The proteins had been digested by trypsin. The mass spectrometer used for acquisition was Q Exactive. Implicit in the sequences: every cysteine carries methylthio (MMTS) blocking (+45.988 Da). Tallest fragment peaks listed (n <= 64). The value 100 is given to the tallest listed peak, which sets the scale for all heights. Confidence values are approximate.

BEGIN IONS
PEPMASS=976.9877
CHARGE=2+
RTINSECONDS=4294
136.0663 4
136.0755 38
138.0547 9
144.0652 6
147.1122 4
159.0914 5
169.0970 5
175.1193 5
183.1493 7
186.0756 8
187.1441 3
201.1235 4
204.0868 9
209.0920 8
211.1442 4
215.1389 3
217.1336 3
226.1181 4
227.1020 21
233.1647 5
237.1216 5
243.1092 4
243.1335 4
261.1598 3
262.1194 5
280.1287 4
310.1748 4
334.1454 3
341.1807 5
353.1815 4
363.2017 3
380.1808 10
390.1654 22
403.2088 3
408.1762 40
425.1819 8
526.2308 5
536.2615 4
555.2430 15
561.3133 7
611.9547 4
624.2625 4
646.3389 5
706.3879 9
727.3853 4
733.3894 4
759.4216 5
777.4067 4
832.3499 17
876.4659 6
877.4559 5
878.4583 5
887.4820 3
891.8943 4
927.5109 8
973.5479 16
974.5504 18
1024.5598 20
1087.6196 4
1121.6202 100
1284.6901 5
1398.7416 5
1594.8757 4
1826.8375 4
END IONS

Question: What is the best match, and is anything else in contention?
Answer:
#1 [+42.0106]-TTYFNYPPPALQEELK, 99%

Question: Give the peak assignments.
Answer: 1121.6202: y10+, 408.1762: b3+, 136.0755: immonium Y, 390.1654: b3-H2O+, 227.1020: b2-H2O+, 1024.5598: y9+, 832.3499: b6+, 555.2430: b4+, 380.1808: a3+, 425.1819: int YFN, 927.5109: y8+, 561.3133: y10++, 144.0652: b1+, 1398.7416: y12+, 1284.6901: y11+, 169.0970: int PA, 646.3389: y5+, 262.1194: int FN, 759.4216: y6+, 526.2308: int TYFN, 147.1122: y1+, 243.1335: int EL, 363.2017: int PPPA, 215.1389: int EL-CO

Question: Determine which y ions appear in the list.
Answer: y1, y5, y6, y8, y9, y10, y11 and y12.

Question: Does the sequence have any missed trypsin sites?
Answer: There are none.

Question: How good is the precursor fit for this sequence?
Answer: The error is +2.1 ppm relative to the theoretical m/z of 976.9856.

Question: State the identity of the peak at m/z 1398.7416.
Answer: It is y12+ at m/z 1398.7416: the last 12 residues (NYPPPALQEELK), charge 1+.